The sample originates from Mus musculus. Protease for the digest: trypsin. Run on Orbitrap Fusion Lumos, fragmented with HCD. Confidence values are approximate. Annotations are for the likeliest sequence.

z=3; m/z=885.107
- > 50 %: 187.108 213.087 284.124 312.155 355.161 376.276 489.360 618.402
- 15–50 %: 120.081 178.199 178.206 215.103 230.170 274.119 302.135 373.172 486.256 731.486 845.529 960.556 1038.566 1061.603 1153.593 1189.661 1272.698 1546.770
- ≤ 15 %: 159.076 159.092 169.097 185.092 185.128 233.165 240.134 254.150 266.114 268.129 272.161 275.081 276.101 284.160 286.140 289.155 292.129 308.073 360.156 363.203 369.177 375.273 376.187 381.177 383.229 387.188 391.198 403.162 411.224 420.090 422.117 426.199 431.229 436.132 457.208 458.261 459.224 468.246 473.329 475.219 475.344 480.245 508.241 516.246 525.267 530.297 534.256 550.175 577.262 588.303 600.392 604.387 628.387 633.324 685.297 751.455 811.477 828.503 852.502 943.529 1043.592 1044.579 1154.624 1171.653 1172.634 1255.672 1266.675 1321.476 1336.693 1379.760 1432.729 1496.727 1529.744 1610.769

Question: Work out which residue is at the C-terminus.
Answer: That is lysine (K).

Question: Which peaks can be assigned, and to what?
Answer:
* 376.276 = y1
* 618.402 = y3
* 489.360 = y2
* 355.161 = b4-H2O
* 284.124 = b3-H2O
* 312.155 = int. PDV
* 213.087 = int. PD
* 187.108 = a2
* 1061.603 = y7
* 845.529 = y5
* 960.556 = y6
* 215.103 = b2
* 731.486 = y4
* 373.172 = b4
* 230.170 = cleaved tag
* 120.081 = imm. F
* 1546.770 = y11-CH4SO
* 302.135 = b3
* 1189.661 = y8
* 486.256 = b5
* 1272.698 = y9-CH4SO
* 272.161 = int. SAL
* 1172.634 = y8-NH3
* 411.224 = int. PDVV
* 360.156 = int. FPD
* 600.392 = y3-H2O
* 1432.729 = y10-CH4SO
* 525.267 = int. PDVVN
* 275.081 = int. NC(+57.02)
* 159.076 = int. SA
* 828.503 = y5-NH3
* 459.224 = int. FPDV
* 685.297 = int. PDVVNC(+57.02)
* 185.092 = int. PD-CO
* 458.261 = a5
* 1610.769 = y11
* 943.529 = y6-NH3
* 1336.693 = y9
* 422.117 = int. NC(+57.02)M(+15.99)
* 1171.653 = y8-H2O
* 276.101 = int. M(+15.99)Q
* 1496.727 = y10
* 308.073 = int. C(+57.02)M(+15.99)
* 1044.579 = y7-NH3
* 633.324 = b6
* 1043.592 = y7-H2O
* 468.246 = b5-H2O
* 185.128 = int. AL
* 254.150 = int. SAL-H2O
* 436.132 = int. C(+57.02)M(+15.99)Q
* 550.175 = int. NC(+57.02)M(+15.99)Q

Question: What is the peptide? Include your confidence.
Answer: DVSALFPDVVNC(+57.02)M(+15.99)QTDNLELK(+229.16) 98%

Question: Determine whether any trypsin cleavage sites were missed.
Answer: No site was missed.

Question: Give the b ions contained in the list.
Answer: b2, b3, b4, b5 and b6.

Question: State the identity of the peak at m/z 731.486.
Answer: The ion at m/z 731.486 is y4, corresponding to the last 4 residues (LELK), charge 1+.